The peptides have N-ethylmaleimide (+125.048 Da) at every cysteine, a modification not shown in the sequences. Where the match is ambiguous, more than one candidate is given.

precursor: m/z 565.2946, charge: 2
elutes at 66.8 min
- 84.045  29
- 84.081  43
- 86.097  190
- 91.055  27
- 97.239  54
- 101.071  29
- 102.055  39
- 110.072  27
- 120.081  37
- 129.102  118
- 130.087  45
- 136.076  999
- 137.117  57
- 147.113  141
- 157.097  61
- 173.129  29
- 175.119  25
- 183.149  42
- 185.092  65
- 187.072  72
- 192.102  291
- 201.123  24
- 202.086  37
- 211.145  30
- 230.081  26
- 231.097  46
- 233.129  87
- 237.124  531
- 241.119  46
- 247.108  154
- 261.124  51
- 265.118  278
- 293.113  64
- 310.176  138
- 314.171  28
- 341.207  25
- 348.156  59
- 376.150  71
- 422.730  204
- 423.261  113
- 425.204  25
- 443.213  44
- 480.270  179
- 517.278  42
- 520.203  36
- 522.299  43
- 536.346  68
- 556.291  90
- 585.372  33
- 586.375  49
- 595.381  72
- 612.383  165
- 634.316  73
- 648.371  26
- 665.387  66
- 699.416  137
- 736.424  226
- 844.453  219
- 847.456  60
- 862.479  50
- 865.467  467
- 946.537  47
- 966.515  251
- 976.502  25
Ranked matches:
* YTEAEILYK (0.99)
Molecular formula: C53H80N10O17
Monoisotopic mass: 1128.5703 Da
Matched intensity: 61%
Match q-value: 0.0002
Measured neutral mass: 1128.575 Da
Stretches of unproven order: none
Marked peaks: 147.11 -> y1, 310.18 -> y2, 423.26 -> y3, 536.35 -> y4, 665.39 -> y5, 736.42 -> y6, 865.47 -> y7, 966.52 -> y8, 265.12 -> b2, 129.10 -> y1-H2O, 130.09 -> y1-NH3, 847.46 -> y7-H2O, 247.11 -> b2-H2O, 376.15 -> b3-H2O, 237.12 -> a2, 556.29 -> precursor-H2O++, 231.10 -> internal-TE, 314.17 -> internal-AEI, 443.21 -> internal-EAEI, 84.05 -> immonium E-H2O, 84.08 -> immonium K-NH3, 86.10 -> immonium L/I, 102.06 -> immonium E, 136.08 -> immonium Y

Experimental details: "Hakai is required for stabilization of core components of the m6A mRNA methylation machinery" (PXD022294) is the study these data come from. The sample comes from Drosophila melanogaster. Conditions of this sample: strain: S2R+; material: cells; silac mix: Hakai knockdown (heavy) vs lacZ control knockdown (light), forward. The enzyme used for digestion was trypsin. Mass spectrometer: Q Exactive Plus. Fragmentation method: HCD.